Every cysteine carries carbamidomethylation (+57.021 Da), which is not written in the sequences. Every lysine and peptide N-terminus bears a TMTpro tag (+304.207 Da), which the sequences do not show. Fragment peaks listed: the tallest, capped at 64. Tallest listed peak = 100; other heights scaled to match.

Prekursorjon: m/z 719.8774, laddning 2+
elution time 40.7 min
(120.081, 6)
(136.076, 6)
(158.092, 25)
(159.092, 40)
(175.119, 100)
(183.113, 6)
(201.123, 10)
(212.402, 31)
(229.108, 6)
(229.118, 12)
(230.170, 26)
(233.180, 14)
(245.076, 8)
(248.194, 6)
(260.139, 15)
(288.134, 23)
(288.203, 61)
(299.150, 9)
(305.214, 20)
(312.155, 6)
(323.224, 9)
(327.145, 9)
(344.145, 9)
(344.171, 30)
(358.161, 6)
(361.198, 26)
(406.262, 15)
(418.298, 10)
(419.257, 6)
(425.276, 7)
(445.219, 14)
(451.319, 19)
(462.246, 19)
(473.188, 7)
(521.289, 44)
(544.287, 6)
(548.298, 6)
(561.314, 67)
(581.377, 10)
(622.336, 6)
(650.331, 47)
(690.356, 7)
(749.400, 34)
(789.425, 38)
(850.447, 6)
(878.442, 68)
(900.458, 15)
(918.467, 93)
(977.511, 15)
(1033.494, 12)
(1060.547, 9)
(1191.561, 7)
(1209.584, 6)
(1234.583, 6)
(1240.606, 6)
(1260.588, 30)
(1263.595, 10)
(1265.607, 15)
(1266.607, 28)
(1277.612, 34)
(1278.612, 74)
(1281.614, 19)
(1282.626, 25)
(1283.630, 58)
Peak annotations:
175.119: y1
361.198: y2
462.246: y3
561.314: y4
690.356: y5
789.425: y6
918.467: y7
1033.494: y8
406.262: b1
521.289: b2
650.331: b3
749.400: b4
878.442: b5
977.511: b6
158.092: y1-NH3
344.171: y2-NH3
445.219: y3-NH3
544.287: y4-NH3
900.458: y7-H2O
1060.547: b7-H2O
622.336: a3
850.447: a5
183.113: int VT-H2O
201.123: int VT
229.118: int EV
245.076: int DE
260.139: int TW-CO
288.134: int TW
344.145: int DEV
358.161: int EVE
473.188: int DEVE
159.092: imm. W
305.214: cleaved tag
Interpretation: TDEVEVTWR (99%)
Modifications: only the fixed ones
Chemical formula: C57[13C]7H100N14[15N]2O21
Mass error: -1.5 ppm
Species: Rattus norvegicus
Residues whose order the peaks leave open: none

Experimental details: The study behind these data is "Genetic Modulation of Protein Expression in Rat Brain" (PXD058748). Origin (species): Rattus norvegicus. Conditions of this sample: material: whole brain. Digest: trypsin. Mass spectrometer: Orbitrap Fusion. Fragmentation method: HCD.